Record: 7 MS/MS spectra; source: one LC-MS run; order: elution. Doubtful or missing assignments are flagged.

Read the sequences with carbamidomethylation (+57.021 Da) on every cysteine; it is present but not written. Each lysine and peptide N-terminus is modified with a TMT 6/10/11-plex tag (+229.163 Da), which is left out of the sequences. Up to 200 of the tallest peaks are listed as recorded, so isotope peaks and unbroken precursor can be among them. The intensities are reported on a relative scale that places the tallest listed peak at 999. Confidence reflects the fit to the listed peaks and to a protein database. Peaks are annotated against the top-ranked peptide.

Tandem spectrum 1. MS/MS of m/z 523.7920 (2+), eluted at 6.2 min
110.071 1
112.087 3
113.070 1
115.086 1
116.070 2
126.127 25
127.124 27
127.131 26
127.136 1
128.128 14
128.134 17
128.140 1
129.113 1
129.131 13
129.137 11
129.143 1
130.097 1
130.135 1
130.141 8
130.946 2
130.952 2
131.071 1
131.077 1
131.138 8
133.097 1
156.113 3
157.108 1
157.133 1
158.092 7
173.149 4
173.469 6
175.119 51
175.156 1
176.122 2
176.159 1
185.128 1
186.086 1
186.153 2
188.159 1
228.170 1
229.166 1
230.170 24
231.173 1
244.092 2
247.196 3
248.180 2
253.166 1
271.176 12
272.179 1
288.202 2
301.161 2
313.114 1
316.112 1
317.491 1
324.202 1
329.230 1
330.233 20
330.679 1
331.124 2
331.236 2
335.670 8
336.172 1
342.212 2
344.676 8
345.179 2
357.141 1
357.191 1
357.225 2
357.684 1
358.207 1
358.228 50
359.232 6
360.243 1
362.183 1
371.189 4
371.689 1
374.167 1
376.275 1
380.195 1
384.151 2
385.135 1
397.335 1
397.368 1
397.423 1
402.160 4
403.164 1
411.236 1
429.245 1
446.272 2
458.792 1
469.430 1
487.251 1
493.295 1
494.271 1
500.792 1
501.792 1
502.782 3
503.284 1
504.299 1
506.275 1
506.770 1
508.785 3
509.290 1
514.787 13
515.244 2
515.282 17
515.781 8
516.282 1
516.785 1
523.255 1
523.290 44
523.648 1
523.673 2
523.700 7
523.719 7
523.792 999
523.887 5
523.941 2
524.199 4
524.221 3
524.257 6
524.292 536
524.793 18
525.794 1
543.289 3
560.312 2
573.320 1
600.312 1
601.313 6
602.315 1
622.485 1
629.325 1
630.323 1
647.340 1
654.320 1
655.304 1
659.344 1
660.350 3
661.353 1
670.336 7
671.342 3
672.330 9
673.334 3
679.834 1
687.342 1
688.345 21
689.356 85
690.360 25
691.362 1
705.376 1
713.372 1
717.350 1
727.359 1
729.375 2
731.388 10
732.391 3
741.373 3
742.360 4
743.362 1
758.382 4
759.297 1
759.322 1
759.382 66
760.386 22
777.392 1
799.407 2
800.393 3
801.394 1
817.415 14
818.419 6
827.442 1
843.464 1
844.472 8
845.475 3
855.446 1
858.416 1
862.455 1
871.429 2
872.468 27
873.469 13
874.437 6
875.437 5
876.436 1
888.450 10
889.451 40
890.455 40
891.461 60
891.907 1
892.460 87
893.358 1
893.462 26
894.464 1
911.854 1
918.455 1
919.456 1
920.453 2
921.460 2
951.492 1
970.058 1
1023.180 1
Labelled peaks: -
ID: none found

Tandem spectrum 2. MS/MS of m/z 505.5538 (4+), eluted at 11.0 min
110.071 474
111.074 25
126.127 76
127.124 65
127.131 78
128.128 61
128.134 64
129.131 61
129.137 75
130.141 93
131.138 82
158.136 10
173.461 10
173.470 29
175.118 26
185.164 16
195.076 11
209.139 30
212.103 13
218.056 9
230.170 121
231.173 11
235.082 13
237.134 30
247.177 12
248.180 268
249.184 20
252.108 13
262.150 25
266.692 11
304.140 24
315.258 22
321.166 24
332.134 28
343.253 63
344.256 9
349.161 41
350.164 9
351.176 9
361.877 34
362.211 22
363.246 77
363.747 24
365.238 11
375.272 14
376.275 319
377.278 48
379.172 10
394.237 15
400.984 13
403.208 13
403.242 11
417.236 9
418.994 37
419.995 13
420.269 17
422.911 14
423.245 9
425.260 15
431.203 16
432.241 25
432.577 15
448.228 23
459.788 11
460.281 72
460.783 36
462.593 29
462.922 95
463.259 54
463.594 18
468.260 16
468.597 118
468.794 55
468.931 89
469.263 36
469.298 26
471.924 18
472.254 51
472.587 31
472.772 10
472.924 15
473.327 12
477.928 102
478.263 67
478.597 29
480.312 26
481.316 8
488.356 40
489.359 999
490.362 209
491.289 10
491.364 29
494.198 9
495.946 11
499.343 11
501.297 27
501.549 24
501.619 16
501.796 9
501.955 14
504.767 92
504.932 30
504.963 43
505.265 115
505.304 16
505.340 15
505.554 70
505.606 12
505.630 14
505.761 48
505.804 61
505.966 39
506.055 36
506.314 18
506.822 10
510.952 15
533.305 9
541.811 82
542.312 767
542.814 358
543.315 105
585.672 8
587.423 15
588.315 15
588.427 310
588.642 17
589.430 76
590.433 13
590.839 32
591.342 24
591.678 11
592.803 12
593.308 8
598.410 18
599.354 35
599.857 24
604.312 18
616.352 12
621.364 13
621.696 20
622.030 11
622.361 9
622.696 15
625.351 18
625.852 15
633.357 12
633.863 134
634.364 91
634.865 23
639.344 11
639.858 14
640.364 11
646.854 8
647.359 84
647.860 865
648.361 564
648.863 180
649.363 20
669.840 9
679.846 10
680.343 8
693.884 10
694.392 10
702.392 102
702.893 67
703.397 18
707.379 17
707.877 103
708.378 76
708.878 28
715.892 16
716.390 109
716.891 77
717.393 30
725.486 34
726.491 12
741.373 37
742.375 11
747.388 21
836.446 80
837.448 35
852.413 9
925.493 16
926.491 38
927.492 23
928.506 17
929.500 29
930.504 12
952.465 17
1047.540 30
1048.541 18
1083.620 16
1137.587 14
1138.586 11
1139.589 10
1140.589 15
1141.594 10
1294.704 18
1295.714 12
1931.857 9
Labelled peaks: -
ID: not identified

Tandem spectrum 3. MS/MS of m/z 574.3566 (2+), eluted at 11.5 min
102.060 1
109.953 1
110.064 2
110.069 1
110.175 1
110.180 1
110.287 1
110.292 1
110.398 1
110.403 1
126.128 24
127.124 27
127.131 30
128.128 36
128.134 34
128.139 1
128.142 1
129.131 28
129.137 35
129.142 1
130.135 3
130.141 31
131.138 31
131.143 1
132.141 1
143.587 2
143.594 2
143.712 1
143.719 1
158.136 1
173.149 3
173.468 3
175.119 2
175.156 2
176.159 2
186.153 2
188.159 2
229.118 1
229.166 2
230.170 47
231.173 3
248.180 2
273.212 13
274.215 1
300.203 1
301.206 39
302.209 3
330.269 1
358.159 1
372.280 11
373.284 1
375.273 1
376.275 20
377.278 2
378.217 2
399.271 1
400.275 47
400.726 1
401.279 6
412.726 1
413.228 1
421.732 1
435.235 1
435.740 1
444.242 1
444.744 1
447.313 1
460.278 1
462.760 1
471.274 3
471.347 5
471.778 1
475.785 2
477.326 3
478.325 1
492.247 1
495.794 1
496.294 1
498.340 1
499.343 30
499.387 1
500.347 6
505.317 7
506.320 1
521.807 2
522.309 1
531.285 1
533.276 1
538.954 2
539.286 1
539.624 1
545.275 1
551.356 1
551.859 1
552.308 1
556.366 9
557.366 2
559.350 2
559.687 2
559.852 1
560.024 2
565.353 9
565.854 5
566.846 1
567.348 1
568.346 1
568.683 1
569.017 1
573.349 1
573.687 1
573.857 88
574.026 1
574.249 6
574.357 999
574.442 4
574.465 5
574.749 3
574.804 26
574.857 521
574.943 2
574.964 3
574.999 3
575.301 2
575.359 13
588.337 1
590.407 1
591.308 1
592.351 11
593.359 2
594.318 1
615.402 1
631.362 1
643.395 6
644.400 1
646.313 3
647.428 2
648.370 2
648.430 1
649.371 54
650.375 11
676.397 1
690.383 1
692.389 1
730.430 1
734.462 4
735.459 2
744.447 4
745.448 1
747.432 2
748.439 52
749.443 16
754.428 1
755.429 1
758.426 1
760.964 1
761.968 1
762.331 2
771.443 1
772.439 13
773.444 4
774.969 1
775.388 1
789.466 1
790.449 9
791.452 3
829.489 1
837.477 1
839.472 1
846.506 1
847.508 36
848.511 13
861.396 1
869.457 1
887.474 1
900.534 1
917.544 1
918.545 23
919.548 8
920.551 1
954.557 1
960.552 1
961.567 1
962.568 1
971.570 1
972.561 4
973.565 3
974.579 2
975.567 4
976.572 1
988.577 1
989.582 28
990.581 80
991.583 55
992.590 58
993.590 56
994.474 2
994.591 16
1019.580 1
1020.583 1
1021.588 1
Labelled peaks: -
ID: no peptide assigned

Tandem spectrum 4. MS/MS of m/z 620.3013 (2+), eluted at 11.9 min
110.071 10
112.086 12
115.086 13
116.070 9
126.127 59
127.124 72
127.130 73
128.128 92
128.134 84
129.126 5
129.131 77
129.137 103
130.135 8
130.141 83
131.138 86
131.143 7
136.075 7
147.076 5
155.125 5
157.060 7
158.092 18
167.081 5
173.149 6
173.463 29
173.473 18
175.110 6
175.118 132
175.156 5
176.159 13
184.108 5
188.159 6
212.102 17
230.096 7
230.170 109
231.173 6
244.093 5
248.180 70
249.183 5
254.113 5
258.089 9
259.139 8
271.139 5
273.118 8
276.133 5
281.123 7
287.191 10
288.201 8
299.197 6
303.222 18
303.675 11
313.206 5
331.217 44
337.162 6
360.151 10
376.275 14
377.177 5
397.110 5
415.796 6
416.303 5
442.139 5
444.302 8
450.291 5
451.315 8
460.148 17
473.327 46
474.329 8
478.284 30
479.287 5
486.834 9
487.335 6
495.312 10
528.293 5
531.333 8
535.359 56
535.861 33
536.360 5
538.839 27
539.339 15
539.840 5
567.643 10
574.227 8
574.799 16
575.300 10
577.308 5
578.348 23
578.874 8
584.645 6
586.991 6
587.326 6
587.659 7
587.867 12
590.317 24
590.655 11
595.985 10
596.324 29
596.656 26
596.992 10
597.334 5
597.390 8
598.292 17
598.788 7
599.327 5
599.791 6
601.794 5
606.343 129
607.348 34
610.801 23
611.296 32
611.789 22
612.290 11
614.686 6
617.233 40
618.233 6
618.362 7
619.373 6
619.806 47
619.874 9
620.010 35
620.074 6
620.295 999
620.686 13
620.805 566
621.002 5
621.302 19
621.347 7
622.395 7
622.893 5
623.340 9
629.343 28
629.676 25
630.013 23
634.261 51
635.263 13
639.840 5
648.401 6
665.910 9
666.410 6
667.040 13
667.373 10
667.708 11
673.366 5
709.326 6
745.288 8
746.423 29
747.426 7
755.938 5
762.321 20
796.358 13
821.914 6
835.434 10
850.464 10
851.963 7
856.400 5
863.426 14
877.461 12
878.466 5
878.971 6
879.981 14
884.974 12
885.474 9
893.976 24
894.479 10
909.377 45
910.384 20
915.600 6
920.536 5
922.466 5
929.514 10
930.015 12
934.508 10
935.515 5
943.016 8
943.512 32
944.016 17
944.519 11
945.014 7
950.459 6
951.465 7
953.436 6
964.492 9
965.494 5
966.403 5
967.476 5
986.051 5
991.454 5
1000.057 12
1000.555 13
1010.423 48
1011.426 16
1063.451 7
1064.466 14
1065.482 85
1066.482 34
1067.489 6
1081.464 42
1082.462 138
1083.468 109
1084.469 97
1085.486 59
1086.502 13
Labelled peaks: -
ID: no confident match
A peptide near this m/z would explain some peaks: TLSSQMSTR, 2+, precursor 620.33. Ions: 175.118 is y1 | 444.302 is b2 | 531.333 is b3 | 618.362 is b4 | 709.326 is y6 | 746.423 is b5 | 796.358 is y7 | 877.461 is b6 | 964.492 is b7

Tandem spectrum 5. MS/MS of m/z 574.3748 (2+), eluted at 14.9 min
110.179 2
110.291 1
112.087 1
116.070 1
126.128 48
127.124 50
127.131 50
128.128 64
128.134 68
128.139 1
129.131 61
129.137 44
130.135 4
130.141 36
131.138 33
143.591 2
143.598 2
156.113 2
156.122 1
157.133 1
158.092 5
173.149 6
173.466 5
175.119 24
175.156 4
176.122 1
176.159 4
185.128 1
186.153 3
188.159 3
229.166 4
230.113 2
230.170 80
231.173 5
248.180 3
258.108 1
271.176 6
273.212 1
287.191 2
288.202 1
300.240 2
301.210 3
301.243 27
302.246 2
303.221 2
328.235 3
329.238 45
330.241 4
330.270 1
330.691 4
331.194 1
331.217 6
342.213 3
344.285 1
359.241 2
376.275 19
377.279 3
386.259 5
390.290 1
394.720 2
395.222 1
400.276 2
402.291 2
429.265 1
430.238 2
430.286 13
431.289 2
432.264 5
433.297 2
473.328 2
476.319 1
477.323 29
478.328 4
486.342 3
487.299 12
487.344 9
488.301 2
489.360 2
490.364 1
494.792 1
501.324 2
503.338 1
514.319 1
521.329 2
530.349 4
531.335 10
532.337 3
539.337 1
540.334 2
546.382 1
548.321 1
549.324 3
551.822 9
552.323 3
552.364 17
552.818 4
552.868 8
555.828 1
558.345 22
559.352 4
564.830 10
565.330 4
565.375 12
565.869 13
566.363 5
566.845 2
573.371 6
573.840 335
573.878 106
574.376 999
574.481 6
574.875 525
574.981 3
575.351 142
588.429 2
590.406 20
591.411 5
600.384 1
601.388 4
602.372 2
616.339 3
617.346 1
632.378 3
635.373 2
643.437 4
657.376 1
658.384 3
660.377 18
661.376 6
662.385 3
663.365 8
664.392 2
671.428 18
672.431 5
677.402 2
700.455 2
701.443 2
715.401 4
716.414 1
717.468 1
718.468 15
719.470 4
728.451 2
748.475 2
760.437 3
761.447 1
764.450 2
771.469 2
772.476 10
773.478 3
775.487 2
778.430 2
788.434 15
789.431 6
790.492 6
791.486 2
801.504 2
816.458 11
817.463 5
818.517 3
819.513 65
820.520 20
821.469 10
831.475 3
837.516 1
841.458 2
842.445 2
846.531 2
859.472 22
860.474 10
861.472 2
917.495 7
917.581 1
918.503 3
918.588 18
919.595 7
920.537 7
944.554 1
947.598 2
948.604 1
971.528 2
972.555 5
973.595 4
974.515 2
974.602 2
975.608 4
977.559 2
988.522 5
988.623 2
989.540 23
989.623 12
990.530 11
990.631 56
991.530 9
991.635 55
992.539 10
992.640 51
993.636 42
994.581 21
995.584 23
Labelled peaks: 126.128 is tag reporter | 127.124 is tag reporter | 127.131 is tag reporter | 128.128 is tag reporter | 128.134 is tag reporter | 128.139 is tag reporter | 129.131 is tag reporter | 129.137 is tag reporter | 130.135 is tag reporter | 130.141 is tag reporter | 131.138 is tag reporter | 230.170 is intact tag | 231.173 is intact tag M+1 | 301.243 is a1 | 302.246 is a1 M+1 | 329.238 is b1 | 330.241 is b1 M+1 | 376.275 is y1 | 377.279 is y1 M+1 | 402.291 is a2 | 430.286 is b2 | 431.289 is b2 M+1 | 503.338 is a3 | 531.335 is b3 | 532.337 is b3 M+1 | 546.382 is y3 | 565.375 is parent-H2O^2 | 565.869 is parent-NH3^2 | 574.376 is parent^2 | 574.875 is parent^2 M+1 | 600.384 is y4-NH3 | 602.372 is b4 | 700.455 is y5-H2O | 701.443 is b5 | 718.468 is y5 | 719.470 is y5 M+1 | 772.476 is b6 | 773.478 is b6 M+1 | 801.504 is y6-H2O | 819.513 is y6 | 820.520 is y6 M+1
ID: VTTAVAK
Confidence in the match: fair
Further peaks fit a co-eluting peptide: TTVEQALR, 2+, precursor 573.84. Ions: 175.119 is y1 | 288.202 is y2 | 359.241 is y3 | 432.264 is b2 | 487.299 is y4 | 616.339 is y5 | 660.377 is b4 | 788.434 is b5 | 816.458 is y7 | 859.472 is b6 | 972.555 is b7

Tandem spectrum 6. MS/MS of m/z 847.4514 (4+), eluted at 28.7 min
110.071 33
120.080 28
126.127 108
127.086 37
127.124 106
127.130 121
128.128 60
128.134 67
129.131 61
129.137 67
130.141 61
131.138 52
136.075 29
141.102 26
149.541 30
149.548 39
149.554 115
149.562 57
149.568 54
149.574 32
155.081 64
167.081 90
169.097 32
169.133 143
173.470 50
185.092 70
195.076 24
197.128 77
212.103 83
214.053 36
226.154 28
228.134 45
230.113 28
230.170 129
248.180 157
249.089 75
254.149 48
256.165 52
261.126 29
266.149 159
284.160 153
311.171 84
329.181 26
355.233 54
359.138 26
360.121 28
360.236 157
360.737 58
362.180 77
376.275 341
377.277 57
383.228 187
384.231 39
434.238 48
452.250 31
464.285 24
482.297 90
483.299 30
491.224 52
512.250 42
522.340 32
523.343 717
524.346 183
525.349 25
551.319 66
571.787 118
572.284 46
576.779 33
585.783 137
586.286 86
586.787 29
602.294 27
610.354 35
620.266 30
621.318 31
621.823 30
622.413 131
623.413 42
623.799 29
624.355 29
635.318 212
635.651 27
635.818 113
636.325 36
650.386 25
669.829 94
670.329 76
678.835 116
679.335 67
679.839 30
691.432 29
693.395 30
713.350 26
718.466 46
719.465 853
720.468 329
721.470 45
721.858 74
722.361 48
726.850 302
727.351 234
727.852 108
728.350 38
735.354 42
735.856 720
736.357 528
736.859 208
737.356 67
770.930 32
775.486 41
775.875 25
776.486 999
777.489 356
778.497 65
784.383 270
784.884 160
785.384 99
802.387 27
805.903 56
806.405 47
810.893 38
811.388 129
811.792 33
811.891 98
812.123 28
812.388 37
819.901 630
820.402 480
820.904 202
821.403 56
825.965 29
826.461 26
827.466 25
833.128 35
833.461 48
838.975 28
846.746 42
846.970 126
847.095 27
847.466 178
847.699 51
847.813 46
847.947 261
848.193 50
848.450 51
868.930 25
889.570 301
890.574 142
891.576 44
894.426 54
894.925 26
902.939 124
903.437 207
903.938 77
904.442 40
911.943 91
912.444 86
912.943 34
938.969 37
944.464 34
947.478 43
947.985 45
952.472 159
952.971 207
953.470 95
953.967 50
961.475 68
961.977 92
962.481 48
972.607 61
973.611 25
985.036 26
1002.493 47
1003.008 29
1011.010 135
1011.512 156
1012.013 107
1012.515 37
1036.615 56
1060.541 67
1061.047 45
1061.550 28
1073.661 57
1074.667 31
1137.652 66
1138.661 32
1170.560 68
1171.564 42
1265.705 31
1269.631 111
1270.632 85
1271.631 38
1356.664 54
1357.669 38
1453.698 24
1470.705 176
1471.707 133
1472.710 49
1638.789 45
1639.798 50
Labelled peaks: -
ID: unknown

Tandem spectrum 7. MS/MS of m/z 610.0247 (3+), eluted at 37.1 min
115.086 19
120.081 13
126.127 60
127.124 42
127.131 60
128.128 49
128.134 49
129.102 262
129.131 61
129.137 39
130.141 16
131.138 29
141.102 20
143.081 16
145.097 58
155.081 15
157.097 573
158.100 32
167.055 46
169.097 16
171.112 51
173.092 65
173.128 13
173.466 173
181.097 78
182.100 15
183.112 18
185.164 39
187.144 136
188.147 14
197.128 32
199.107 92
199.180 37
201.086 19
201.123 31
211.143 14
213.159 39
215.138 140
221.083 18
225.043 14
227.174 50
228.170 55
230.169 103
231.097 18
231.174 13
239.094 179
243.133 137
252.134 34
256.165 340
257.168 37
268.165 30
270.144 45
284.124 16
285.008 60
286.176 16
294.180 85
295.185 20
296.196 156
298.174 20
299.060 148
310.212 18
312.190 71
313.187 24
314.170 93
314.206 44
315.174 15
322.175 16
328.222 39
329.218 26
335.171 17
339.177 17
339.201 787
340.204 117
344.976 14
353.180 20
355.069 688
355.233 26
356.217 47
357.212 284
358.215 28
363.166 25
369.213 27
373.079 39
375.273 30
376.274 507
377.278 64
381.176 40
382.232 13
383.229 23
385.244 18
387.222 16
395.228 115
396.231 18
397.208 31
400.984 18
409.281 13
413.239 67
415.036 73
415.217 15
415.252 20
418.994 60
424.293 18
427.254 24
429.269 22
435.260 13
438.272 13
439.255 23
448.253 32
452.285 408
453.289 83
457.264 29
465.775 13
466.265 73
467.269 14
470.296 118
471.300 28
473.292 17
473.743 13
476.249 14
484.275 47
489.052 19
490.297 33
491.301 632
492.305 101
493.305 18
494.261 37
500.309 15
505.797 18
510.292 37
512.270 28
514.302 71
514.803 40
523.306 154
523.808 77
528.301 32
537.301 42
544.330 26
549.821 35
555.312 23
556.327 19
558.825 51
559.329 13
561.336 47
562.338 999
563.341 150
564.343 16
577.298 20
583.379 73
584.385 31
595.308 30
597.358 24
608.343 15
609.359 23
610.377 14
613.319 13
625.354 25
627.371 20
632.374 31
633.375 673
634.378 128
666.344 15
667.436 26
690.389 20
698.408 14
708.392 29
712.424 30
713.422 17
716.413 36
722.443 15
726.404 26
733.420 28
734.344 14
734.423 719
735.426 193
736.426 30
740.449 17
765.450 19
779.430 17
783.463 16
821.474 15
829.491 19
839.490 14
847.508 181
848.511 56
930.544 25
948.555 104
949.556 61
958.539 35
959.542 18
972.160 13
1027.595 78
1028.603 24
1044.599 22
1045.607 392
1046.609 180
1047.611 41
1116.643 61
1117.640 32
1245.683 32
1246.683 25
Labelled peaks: -
ID: none found

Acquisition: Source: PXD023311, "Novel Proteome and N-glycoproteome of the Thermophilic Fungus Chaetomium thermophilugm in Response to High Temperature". Organism(s): Thermochaetoides thermophila. Sample details: strain: CGMCC 3.17990; material: mycelium; medium: CCM medium; time: 3 days growth; temperature: 30, 50 and 55 °C mixed in one TMT set; fraction: 1. Cleaved with trypsin. Fragment spectra were generated by HCD and measured on Q Exactive Plus.